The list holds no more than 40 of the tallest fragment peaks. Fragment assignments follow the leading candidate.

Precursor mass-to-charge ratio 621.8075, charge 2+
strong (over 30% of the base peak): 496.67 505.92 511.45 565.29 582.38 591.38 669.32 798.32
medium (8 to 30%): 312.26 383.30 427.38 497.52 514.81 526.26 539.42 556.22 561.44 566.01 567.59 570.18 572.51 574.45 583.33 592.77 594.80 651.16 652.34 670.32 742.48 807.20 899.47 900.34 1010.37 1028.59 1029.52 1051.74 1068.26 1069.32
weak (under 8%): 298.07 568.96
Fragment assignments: y2 = 312.26 | y3 = 383.30 | y4 = 511.45 | y5 = 582.38 | y6 = 669.32 | y7 = 798.32 | y8 = 899.47 | y9 = 1028.59 | y9++ = 514.81 | y10++ = 565.29 | b5 = 574.45 | y9-H2O++ = 505.92 | b4-H2O = 427.38 | b5-H2O or y10-H2O++ = 556.22 | y5 13C = 583.33 | y6 13C = 670.32 | y8 13C = 900.34
Peptide: LTETESAQAHR
Conf.: almost certain, 99%
Modified residues: none
Chemical formula: C50H83N17O20
Calculated mass: 1241.6000 Da
Error: +0.3 ppm
Intensity explained: 62%
Cleavages seen: 9 of 10
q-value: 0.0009
Taxon: Saccharomyces cerevisiae
Precursor neutral mass: 1241.600 Da
Stretches of unproven order: H10-R11

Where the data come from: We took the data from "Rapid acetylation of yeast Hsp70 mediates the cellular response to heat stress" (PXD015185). Organism of origin: Saccharomyces cerevisiae. The study asks whether the yeast Hsp70 chaperone Ssa1 is differentially post-translationally modified after heat shock. Ssa1 from unstressed and heat-shocked (37 °C, 30 min) cells was analysed by LC-MS/MS. Interactomes of acetylation-mimic (4Q) and non-acetylatable (4R) Ssa1 mutants were compared by 18O-labelling quantitative proteomics. The peptides come from proteins digested with trypsin. MS2 resolution: low (0.5 m/z tolerance).